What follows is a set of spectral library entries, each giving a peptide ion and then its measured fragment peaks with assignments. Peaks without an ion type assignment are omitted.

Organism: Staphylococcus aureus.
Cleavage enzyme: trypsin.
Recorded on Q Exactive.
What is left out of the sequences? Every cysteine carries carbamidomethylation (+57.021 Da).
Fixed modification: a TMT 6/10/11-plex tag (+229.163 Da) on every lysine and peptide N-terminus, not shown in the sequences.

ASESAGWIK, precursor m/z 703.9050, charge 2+
159.091	8	imm. W
230.170	100	cleaved tag
244.108	2	int. GW
273.212	22	a1
301.207	34	b1
360.244	6	a2
376.275	78	y1
388.239	17	b2
489.286	15	a3
489.359	37	y2
499.271	2	b3-H2O
517.281	36	b3
576.318	6	a4
586.303	3	b4-H2O
604.313	28	b4
647.355	11	a5
657.340	4	b5-H2O
675.350	24	b5
675.439	14	y3
732.371	50	b6
732.459	33	y4
803.496	17	y5
890.455	34	a7
890.530	25	y6
900.439	2	b7-H2O
918.450	53	b7
1001.560	3	y7-H2O
1003.541	4	a8
1019.574	9	y7
1031.535	31	b8
1088.589	2	y8-H2O
1106.603	27	y8
Estimated confidence: 99%

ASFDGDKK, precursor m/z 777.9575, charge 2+
230.170	70	cleaved tag
273.212	14	a1
301.207	22	b1
360.244	4	a2
376.275	14	y1
388.239	14	b2
507.312	5	a3
510.807	3	y5++
535.307	6	b3
590.323	4	b7++
650.333	55	b4
707.354	2	b5
733.532	100	y2
822.381	46	b6
830.548	2	y3-H2O
848.559	3	y3
905.580	94	y4
1002.601	1	y5-H2O
1020.608	9	y5
1151.644	1	a7
1167.678	10	y6
1179.640	5	b7
1236.695	2	y7-H2O
1254.708	26	y7
Estimated confidence: 99%

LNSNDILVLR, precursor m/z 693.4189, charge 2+
112.087	4	imm. R-NH3
158.092	8	y1-NH3
175.119	56	y1
185.165	5	int. LV-CO
213.160	5	int. LV
227.175	4	int. IL
230.170	57	cleaved tag
271.176	15	y2-NH3
288.203	8	y2
315.259	15	a1
317.108	2	int. SND
326.243	3	int. ILV
343.254	20	b1
370.245	5	y3-NH3
387.271	6	y3
429.302	3	a2
431.152	4	int. NSND
457.297	11	b2
500.355	6	y4
516.335	2	a3
544.328	4	b3
613.439	62	y5
658.371	6	b4
684.414	4	parent-H2O++
728.465	5	y6
756.372	9	b5-NH3
773.398	100	b5
825.483	2	y7-NH3
842.509	5	y7
858.485	2	a6
869.454	2	b6-NH3
886.482	45	b6
929.540	11	y8
971.572	3	a7
982.540	3	b7-NH3
999.566	43	b7
1026.557	8	y9-NH3
1043.583	32	y9
1070.639	3	a8
1098.634	20	b8
Estimated confidence: 99%

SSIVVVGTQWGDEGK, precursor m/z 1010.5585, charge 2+
230.170	82	cleaved tag
317.202	12	b1
376.275	17	y1
404.234	31	b2
433.297	30	y2
489.323	23	a3
517.318	65	b3
562.339	43	y3
616.386	100	b4
677.367	11	y4
687.458	7	a5
715.454	81	b5
734.386	29	y5
814.522	41	b6
871.544	12	b7
920.466	31	y6
972.591	8	b8
1048.529	8	y7
1100.653	9	b9
1149.573	15	y8
1206.595	61	y9
1305.662	44	y10
1404.731	33	y11
1458.776	9	b12
1503.798	16	y12
Estimated confidence: 99%

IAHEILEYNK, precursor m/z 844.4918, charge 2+
110.072	7	imm. H
136.076	10	imm. Y
230.170	100	cleaved tag
315.259	24	a1
338.146	4	int. AHE
343.254	36	b1
376.275	12	y1
386.296	6	a2
414.291	31	b2
490.318	8	y2
523.355	5	a3
551.349	11	b3
652.397	5	a4
653.381	12	y3
680.392	20	b4
782.423	11	y4
793.476	11	b5
895.508	14	y5
906.560	8	b6
1008.592	11	y6
1035.603	9	b7
1137.635	9	y7
1274.693	7	y8
1345.733	7	y9
Estimated confidence: 99%

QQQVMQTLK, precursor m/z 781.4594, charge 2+
101.071	3	imm. Q
230.170	100	cleaved tag
257.124	4	int. QQ
260.106	2	int. MQ
330.233	27	a1
356.192	3	int. QQV
358.228	64	b1
458.292	12	a2
486.287	44	b2
489.359	32	y2
572.396	2	y3-H2O
586.350	18	a3
590.407	43	y3
597.321	2	b3-NH3
614.345	77	b3
685.418	18	a4
700.454	5	y4-H2O
713.413	63	b4
718.465	31	y4
772.454	13	parent-H2O++
816.458	4	a5
827.429	3	b5-NH3
844.453	38	b5
849.505	62	y5
944.518	8	a6
948.574	34	y6
955.487	3	b6-NH3
972.513	42	b6
1045.562	4	a7
1055.549	10	b7-H2O
1058.622	3	y7-H2O
1059.605	8	y7-NH3
1073.560	29	b7
1076.632	24	y7
1158.647	4	a8
1168.634	9	b8-H2O
1186.647	18	b8
1204.689	32	y8
Estimated confidence: 99%